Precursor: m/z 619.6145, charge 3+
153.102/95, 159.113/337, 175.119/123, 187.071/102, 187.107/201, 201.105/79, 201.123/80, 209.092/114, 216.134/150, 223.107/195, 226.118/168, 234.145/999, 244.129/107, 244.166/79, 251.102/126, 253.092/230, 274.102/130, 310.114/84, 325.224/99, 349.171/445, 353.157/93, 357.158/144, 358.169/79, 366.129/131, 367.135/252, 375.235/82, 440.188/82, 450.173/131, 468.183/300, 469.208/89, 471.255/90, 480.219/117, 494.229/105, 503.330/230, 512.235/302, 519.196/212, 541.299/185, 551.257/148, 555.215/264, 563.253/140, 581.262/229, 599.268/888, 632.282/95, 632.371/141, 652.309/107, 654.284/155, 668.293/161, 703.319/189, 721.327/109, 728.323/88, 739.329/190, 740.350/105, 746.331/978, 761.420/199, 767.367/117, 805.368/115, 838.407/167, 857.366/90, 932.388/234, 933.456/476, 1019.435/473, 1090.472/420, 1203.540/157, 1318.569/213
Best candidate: VSTGGHDLASGEFSYDSK
Probability correct: 0.98
Could also be: none
Molecular formula: C79H117N21O31
Error: -0.4 ppm
Bonds covered: 12 of 17
Termini: one end was not made by the enzyme
Residues the ladder does not order: V1-S2, T3-G5, G11-E12, S17-K18
Matched peaks:
* 234.145 = y2 +SK
* 349.171 = y3 +D
* 512.235 = y4 +Y
* 599.268 = y5 +S
* 746.331 = y6 +F
* 932.388 = y8 +GE
* 1019.435 = y9 +S
* 1090.472 = y10 +A
* 1203.540 = y11 +L
* 1318.569 = y12 +D
* 728.323 = y13++ +H
* 187.107 = b2 +VS
* 654.284 = b7
* 767.367 = b8 +L
* 838.407 = b9 +A
* 216.134 = y2-H2O
* 494.229 = y4-H2O
* 581.262 = y5-H2O
* 857.366 = y7-H2O
* 159.113 = a2
* 187.071 = internal GE
* 223.107 = internal SY-CO
* 251.102 = internal SY
* 253.092 = internal HD
* 274.102 = internal SGE
* 310.114 = internal GHD
* 353.157 = internal TGGH
* 366.129 = internal SYD
* 367.135 = internal GGHD

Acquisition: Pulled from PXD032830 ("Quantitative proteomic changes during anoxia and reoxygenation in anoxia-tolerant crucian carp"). Tissue lysis, acetone precipitation, reduction and alkylation, trypsin digestion, ZipTip C18 cleanup; nano-LC on a 50 cm PepMap C18 column with a Q Exactive, data-dependent top-10 HCD, label-free quantification. Sample conditions: organism: Carassius carassius. Protein cleavage by trypsin. MS used: Q Exactive.